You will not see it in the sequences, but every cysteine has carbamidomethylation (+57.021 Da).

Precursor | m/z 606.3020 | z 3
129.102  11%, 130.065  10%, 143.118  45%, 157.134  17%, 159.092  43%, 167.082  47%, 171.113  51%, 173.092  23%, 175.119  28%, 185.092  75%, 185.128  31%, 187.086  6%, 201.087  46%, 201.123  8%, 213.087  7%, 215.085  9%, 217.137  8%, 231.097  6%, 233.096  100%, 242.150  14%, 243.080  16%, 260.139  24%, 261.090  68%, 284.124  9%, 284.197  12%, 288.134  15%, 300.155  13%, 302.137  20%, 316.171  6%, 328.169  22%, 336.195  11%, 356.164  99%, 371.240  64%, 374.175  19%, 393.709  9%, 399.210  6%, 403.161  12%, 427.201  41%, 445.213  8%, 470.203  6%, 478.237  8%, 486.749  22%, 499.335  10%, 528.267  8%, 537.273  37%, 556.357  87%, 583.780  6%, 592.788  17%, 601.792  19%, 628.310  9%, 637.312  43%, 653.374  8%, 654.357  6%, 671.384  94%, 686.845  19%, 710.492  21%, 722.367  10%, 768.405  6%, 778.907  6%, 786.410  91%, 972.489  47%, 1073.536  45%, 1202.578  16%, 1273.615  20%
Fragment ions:
- 175.119: y1
- 242.150: b2
Peptide: QLEQQVSELEEEVTR
Confidence in the match: uncertain
Next best: none close
Observed mass: 1815.884 Da

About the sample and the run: Sample origin: Myxococcus xanthus DK 1622. Experimental condition: strain: DK1622 derivative. Proteins were proteolysed with trypsin. The data come from Q Exactive.